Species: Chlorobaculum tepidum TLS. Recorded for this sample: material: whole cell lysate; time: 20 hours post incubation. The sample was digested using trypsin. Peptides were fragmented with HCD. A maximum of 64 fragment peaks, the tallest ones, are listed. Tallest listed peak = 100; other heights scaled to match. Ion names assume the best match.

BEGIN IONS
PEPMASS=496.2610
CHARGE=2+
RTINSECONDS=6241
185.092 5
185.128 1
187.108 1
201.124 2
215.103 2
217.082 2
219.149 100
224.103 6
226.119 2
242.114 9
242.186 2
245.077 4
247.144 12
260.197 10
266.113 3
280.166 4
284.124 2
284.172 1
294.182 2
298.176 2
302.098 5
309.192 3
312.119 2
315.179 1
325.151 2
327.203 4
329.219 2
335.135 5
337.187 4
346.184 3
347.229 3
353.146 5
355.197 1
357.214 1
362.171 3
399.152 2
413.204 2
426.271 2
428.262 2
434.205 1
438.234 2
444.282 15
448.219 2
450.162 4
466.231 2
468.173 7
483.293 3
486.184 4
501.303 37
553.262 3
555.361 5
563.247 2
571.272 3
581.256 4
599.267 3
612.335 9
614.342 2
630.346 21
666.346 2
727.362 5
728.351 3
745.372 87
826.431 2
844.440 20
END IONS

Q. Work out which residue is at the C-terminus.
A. K, that is, lysine.

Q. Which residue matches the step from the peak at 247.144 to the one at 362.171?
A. The separation is 115.027, consistent with aspartate (D) at residue mass 115.027.

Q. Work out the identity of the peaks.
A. 260.197 is y2 +LK; 347.229 is y3 +S; 444.282 is y4 +P; 501.303 is y5 +G; 630.346 is y6 +E; 745.372 is y7 +D; 844.440 is y8 +V; 247.144 is b2 +FV; 362.171 is b3 +D; 242.186 is y2-H2O; 329.219 is y3-H2O; 426.271 is y4-H2O; 483.293 is y5-H2O; 612.335 is y6-H2O; 727.362 is y7-H2O; 728.351 is y7-NH3; 826.431 is y8-H2O; 219.149 is a2; 185.092 is internal PS; 187.108 is internal VD-CO; 201.124 is internal SL; 215.103 is internal VD; 217.082 is internal DE-CO; 224.103 is internal GPS-H2O; 242.114 is internal GPS; 245.077 is internal DE; 266.113 is internal EGP-H2O; 280.166 is internal PSL-H2O; 284.124 is internal EGP; 298.176 is internal PSL; 302.098 is internal DEG; 355.197 is internal GPSL; 399.152 is internal DEGP

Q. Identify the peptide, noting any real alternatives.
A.
- FVDEGPSLK | 0.90

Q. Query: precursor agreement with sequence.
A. With a calculated m/z of 496.2584, the error comes to +5.3 ppm.

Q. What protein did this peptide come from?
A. Large ribosomal subunit protein uL22 (rplV, Q8KAH7), residues 78 to 86.

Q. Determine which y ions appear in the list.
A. y2, y3, y4, y5, y6, y7 and y8.

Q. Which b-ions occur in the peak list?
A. b2 and b3.